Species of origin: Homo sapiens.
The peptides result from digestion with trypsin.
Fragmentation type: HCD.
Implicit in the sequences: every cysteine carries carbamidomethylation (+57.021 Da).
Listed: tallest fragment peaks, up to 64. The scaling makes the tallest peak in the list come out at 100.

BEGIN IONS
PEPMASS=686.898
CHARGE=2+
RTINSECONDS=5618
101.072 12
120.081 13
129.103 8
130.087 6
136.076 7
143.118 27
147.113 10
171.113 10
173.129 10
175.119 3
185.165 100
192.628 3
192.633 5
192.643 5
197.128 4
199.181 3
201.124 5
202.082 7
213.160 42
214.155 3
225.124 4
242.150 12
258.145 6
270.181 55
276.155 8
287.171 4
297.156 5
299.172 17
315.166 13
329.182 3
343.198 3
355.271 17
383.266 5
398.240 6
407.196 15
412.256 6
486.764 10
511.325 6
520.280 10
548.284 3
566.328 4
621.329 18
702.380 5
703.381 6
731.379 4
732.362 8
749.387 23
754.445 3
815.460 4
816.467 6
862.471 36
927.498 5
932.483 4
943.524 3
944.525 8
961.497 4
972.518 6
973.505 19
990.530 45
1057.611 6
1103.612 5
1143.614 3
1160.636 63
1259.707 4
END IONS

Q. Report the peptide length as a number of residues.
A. Its length is 12 residues.

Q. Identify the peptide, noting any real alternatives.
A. LVGIQIQTLMQ(deam)K
Reliability: 0.99

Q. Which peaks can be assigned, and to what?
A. a2 (185.165); y10 (1160.636); b3 (270.181); y8 (990.530); b2 (213.160); y7 (862.471); internal GI-28 (143.118); y6 (749.387); y8-17 (973.505); y5 (621.329); internal GIQ (299.172); a4 (355.271); y3 (407.196); internal IQ (242.150); Q immonium (101.072); y1 (147.113); y8-18^2 (486.764); internal GI (171.113); y4 (520.280); y6-17 (732.362); y2 (276.155); y1-18 (129.103); y1-17 (130.087); y2-18 (258.145); internal GIQI (412.256); internal VGIQ (398.240); y8-18 (972.518); b5 (511.325); y9 (1103.612); b4 (383.266); y11 (1259.707); y6-18 (731.379); internal IQT (343.198); internal IQ-28 (214.155); y10-17 (1143.614)